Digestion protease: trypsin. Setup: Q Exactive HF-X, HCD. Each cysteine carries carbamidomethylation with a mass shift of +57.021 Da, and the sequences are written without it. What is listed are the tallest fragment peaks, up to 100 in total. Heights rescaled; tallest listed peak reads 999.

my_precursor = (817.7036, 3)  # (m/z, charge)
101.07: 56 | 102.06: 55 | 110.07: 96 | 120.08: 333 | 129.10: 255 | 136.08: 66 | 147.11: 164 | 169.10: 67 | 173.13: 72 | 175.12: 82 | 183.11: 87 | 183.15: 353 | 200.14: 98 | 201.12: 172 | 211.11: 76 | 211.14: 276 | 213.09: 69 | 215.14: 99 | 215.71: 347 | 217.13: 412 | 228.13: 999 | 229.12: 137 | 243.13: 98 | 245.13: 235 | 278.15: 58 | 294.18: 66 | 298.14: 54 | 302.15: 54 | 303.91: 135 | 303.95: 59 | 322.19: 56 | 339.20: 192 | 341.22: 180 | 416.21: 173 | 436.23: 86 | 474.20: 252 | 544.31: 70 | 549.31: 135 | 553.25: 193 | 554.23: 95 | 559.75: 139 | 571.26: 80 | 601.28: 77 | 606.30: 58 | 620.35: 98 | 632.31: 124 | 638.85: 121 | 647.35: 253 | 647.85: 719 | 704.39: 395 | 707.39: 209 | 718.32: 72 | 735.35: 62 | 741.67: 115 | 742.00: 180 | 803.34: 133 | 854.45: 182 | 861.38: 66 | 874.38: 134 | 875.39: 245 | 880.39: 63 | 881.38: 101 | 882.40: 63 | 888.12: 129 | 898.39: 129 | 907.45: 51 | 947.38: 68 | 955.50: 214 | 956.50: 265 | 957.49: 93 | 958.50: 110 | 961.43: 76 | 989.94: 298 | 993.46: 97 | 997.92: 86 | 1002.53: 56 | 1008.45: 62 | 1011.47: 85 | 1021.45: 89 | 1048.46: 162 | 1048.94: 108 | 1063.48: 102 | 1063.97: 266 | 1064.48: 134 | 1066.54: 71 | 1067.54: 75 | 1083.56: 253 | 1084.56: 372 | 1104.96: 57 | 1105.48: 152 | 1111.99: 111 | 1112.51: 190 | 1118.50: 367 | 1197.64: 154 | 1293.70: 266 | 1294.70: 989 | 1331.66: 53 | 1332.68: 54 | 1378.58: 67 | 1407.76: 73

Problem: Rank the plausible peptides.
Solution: IDPFGGDPFKGSDPFASDCFFK
Reliability: near certain, 99%
Also possible: none in contention

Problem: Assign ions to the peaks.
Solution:
y1: 147.11
y2: 294.18
y4: 601.28
y6: 803.34
y7: 874.38
y8: 1021.45
y9: 1118.50
y9++: 559.75
y15++: 875.39
y17++: 961.43
y18++: 989.94
y19++: 1063.48
y20++: 1111.99
y20+++: 741.67
b2: 229.12
y1-H2O: 129.10
b2-H2O: 211.11
a2: 201.12
immonium F: 120.08
y20+++ isotope: 742.00
Likely co-fragmented peptide: INLPIQTFSALNFR (2+, m/z 817.46): y1 175.12, b2 228.13, y2 322.19, b3 341.22, y3 436.23, y4 549.31, y5 620.35, y6 707.39, y7 854.45, y8 955.50, y9 1083.56, y11 1293.70